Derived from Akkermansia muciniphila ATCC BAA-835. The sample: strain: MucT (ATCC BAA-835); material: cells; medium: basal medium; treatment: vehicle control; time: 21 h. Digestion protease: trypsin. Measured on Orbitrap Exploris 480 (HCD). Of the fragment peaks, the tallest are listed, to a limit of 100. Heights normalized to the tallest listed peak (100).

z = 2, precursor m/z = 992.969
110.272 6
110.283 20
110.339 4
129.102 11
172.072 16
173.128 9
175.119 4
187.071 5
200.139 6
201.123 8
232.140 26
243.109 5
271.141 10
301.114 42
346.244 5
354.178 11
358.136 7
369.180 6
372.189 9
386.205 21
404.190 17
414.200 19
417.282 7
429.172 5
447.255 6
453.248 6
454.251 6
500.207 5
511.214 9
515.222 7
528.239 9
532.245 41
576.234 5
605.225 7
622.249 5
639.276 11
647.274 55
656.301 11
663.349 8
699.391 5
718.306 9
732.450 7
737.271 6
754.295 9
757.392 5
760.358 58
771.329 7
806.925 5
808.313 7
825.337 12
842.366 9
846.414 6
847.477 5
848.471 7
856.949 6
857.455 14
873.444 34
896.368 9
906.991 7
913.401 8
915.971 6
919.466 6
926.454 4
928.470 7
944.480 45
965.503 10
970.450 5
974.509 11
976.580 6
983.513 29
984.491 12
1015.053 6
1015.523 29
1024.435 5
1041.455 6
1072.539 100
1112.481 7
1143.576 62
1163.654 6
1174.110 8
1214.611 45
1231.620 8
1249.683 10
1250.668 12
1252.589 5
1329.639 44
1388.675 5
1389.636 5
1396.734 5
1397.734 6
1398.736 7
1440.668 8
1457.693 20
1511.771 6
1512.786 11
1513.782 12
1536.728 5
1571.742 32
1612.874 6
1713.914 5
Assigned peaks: {"175.119": "y1", "187.071": "b2", "232.140": "y2", "243.109": "int NQ", "271.141": "int AAGA", "301.114": "b3", "358.136": "int NQD", "386.205": "a4", "404.190": "y4", "414.200": "b4", "429.172": "int NQDA", "511.214": "b5-NH3", "515.222": "y5-NH3", "528.239": "b5", "532.245": "y5", "639.276": "b6-NH3", "647.274": "y6", "656.301": "b6", "754.295": "b7-NH3", "760.358": "y7", "771.329": "b7", "825.337": "b8-NH3", "842.366": "b8", "873.444": "y8", "896.368": "b9-NH3", "913.401": "b9", "944.480": "y9", "1015.523": "y10", "1024.435": "b11-NH3", "1041.455": "b11", "1072.539": "y11", "1143.576": "y12", "1214.611": "y13", "1329.639": "y14", "1440.668": "y15-NH3", "1457.693": "y15", "1571.742": "y16"}
Shortlist:
1) ADNINQDAAGAAIIDQGDGR	99%
Explained intensity: 64%; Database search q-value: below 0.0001; Neutral mass: 1983.923 Da; Order not fixed by the main ion series: A1-D2, G17-D18